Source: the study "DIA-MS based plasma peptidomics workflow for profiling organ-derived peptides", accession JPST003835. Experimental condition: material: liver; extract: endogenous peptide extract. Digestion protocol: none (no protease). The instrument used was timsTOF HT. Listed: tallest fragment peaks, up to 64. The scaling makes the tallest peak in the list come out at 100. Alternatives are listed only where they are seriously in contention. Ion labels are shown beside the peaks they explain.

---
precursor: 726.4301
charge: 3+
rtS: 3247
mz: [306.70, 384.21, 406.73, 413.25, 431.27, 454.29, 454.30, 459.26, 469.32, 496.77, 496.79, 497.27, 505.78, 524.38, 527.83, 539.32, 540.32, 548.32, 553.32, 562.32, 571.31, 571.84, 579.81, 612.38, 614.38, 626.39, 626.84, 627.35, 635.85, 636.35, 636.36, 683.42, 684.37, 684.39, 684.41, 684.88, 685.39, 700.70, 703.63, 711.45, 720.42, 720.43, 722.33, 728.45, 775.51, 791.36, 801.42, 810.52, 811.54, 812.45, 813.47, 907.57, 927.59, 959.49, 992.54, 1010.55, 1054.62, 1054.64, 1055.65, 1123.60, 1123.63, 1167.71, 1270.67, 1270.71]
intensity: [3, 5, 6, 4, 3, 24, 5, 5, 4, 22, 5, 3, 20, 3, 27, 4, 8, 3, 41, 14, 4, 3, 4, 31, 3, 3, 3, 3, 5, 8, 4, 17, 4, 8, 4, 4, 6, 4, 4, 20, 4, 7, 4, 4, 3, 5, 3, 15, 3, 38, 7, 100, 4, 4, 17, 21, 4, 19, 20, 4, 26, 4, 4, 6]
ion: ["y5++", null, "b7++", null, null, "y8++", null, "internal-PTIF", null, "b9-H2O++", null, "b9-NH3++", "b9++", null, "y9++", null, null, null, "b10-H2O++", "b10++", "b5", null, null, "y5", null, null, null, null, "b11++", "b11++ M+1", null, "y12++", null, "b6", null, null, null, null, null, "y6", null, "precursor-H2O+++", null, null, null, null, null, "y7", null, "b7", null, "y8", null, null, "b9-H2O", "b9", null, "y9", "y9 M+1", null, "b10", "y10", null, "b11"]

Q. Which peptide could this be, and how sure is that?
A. DDLKVLQPTIFPVVPRLLN
ID confidence: 0.99

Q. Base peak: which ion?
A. Ion: y8. m/z: 907.57. Corresponds to the last 8 residues (PVVPRLLN), charge 1+.

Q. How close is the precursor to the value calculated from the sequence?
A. With a calculated m/z of 726.4279, the error comes to +3.0 ppm.

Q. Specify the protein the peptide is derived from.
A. Long-chain-fatty-acid--CoA ligase 1 (Acsl1, P41216), residues 354 to 372.

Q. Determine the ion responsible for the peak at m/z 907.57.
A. You are looking at y8 at m/z 907.57, which corresponds to the last 8 residues (PVVPRLLN), charge 1+.